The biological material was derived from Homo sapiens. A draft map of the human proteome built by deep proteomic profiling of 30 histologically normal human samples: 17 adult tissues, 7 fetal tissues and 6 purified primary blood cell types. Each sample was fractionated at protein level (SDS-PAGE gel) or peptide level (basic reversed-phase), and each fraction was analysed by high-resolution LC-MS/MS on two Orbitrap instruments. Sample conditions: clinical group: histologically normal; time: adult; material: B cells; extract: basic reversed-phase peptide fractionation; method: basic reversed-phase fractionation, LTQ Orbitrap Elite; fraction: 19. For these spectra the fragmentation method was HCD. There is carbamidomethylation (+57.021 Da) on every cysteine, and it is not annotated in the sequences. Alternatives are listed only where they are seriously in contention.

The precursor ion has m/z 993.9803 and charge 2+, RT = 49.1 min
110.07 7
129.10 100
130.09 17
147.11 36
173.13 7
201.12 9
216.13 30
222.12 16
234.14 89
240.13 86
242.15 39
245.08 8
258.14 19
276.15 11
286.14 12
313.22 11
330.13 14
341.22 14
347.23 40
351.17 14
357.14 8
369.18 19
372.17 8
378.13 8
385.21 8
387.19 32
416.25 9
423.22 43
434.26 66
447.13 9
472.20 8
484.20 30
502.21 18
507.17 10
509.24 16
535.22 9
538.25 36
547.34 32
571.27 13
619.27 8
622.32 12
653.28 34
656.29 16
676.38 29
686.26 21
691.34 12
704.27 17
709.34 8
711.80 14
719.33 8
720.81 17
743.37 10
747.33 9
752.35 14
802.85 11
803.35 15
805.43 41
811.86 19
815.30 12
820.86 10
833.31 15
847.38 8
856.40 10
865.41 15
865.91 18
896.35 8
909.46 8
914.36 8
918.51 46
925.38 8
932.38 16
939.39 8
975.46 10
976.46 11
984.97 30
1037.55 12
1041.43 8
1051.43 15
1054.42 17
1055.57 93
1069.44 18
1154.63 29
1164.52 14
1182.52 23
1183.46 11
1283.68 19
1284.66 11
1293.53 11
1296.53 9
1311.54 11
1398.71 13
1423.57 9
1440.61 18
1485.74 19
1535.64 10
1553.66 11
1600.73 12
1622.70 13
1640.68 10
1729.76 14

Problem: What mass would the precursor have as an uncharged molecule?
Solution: Mass (neutral) 1985.946 Da, computed as (m/z − 1.00728) × 2.

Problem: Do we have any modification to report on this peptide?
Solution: None to report.

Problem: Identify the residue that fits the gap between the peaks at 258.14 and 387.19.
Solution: Subtraction gives 129.05, which matches the residue mass of glutamate (E) (129.04).

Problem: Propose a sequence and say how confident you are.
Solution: EKEDSDEVHLEELSLSK
How sure: very high

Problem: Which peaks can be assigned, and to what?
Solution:
m/z 129.10: y1-H2O
m/z 1055.57: y9
m/z 234.14: y2
m/z 240.13: b2-H2O
m/z 434.26: y4
m/z 918.51: y8
m/z 805.43: y7
m/z 347.23: y3
m/z 147.11: y1
m/z 387.19: b3
m/z 547.34: y5
m/z 484.20: b4-H2O
m/z 984.97: p-H2O(2+)
m/z 216.13: y2-H2O
m/z 1154.63: y10
m/z 676.38: y6
m/z 1182.52: b10
m/z 686.26: b6-H2O
m/z 369.18: b3-H2O
m/z 258.14: b2
m/z 1485.74: y13
m/z 811.86: b14-H2O(2+)
m/z 1283.68: y11
m/z 1069.44: b9
m/z 502.21: b4
m/z 865.91: y15(2+) isotope
m/z 1440.61: b12
m/z 130.09: y1-NH3
m/z 720.81: b12(2+)
m/z 704.27: b6
m/z 509.24: int(HLEE)
m/z 656.29: b11(2+)
m/z 932.38: b8
m/z 865.41: y15(2+)
m/z 833.31: b7
m/z 1051.43: b9-H2O
m/z 1164.52: b10-H2O
m/z 711.80: b12-H2O(2+)
m/z 1398.71: y12
m/z 1622.70: b14-H2O
m/z 815.30: b7-H2O
m/z 691.34: y12-NH3(2+)
m/z 856.40: y15-H2O(2+)
m/z 743.37: y13(2+)
m/z 820.86: b14(2+)
m/z 1423.57: b12-NH3
m/z 447.13: int(EDSD)
m/z 201.12: int(LS)
m/z 416.25: y4-H2O
m/z 535.22: b9(2+)
m/z 372.17: int(LEE)
m/z 245.08: int(ED)
m/z 173.13: int(LS-CO)
m/z 110.07: imm H

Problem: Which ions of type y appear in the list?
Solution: y1, y2, y3, y4, y5, y6, y7, y8, y9, y10, y11, y12, y13 and y15.

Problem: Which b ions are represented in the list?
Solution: b2, b3, b4, b6, b7, b8, b9, b10, b11, b12 and b14.